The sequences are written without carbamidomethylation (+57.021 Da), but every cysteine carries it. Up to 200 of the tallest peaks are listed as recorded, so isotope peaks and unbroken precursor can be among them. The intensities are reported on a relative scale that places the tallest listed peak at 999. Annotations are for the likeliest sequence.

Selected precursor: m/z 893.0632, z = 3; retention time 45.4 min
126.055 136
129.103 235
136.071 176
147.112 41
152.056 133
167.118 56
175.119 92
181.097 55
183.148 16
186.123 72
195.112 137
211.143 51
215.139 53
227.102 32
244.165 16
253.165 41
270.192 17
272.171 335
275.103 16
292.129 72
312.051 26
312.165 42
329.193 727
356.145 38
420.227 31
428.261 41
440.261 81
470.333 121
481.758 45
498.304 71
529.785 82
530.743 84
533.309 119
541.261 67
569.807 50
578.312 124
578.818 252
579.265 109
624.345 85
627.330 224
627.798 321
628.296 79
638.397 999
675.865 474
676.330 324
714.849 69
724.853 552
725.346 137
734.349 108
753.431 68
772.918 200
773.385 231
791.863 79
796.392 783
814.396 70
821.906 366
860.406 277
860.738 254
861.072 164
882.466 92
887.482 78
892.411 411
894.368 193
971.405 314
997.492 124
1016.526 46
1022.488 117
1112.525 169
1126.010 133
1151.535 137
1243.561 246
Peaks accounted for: [(175.119, "y1"), (329.193, "y3"), (428.261, "y4"), (638.397, "y6"), (753.431, "y7"), (882.466, "y8"), (997.492, "y9"), (1112.525, "y10"), (1243.561, "y11"), (714.849, "y13²⁺"), (270.192, "b2"), (498.304, "b4"), (312.165, "y3-NH3"), (253.165, "b2-NH3"), (624.345, "b6-H3PO4"), (796.392, "b8-H3PO4"), (1022.488, "b10-H3PO4"), (1151.535, "b11-H3PO4"), (734.349, "b14-H3PO4²⁺"), (791.863, "b15-H3PO4²⁺"), (971.405, "b18-H3PO4²⁺"), (1126.010, "b21-H3PO4²⁺"), (860.406, "p-H3PO4³⁺"), (183.148, "PL-CO internal"), (186.123, "GK internal"), (211.143, "PL internal"), (227.102, "PE internal"), (356.145, "PEE internal"), (541.261, "PEEGK internal"), (860.738, "p-H3PO4³⁺ iso1"), (861.072, "p-H3PO4³⁺ iso2")]
Best match: LRVEGS[Phospho]GDPEEGKMDDEDPLVPGR
Conf.: near certain
Formula: C107H174N31O45PS; Matched intensity: 47%; Bond coverage: 12 of 23; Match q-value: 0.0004; From protein: Non-receptor tyrosine-protein kinase TYK2 (TYK2, P29597); Organism: Homo sapiens; Observed mass: 2676.168 Da

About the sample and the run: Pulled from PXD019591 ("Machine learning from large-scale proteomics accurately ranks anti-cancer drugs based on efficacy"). The sample comes from Homo sapiens. Protease for the digest: trypsin. Source instrument: Q Exactive Plus.